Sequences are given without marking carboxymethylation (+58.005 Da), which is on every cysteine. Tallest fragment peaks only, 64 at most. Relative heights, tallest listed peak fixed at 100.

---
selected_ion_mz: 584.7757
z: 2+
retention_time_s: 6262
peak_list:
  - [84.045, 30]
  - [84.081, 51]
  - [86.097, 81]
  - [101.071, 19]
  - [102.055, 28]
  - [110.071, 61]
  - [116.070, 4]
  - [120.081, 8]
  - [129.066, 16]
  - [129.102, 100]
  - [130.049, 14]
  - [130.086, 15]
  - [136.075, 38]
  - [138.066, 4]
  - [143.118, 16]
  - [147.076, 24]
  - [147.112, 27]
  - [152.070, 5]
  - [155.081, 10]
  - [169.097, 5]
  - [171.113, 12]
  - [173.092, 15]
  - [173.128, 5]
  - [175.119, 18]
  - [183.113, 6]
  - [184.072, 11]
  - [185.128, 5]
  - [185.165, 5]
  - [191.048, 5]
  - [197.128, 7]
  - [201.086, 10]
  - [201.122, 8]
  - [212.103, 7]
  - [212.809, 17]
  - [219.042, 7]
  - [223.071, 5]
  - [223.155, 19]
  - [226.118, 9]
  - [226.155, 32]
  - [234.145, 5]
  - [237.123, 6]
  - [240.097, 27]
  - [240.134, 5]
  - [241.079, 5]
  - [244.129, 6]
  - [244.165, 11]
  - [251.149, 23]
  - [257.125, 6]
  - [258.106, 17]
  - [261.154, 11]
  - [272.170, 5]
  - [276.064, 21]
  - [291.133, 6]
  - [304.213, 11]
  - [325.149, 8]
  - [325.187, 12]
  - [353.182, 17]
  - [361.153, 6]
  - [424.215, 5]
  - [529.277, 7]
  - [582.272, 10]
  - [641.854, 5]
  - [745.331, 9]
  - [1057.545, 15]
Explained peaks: 129.10 [y1-H2O], 86.10 [immonium L/I], 110.07 [immonium H], 84.08 [immonium K-NH3], 136.08 [immonium Y], 147.11 [y1], 251.15 [b2], 223.16 [a2], 130.09 [y1-NH3], 261.15 [y2], 582.27 [b5], 745.33 [b6], 244.13 [y2-NH3], 424.22 [y3]
Peptide: HLCAVYYNK
Reliability: very strong
Modifications: only the fixed ones; Calculated mass: 1167.5383 Da; Error: -1.2 ppm; Intensity explained: 45%; Cleavages seen: 5 of 8; Precursor neutral mass: 1167.537 Da; Stretches of unproven order: H1-L2, C3-V5

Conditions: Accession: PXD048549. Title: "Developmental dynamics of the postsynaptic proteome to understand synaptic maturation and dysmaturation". The study's record names Callithrix jacchus and Mus musculus. Postsynaptic density purified by differential and sucrose gradient centrifugation; reduction, carboxymethylation, desalting, trypsin digestion; nano-LC C18 250 min gradient on Q Exactive HF-X, positive mode, top-10 data-dependent acquisition, label-free quantification. The sample: health: normal; time: adult; extract: postsynaptic density fraction. Digestion enzyme: trypsin. Setup: Q Exactive HF-X, HCD.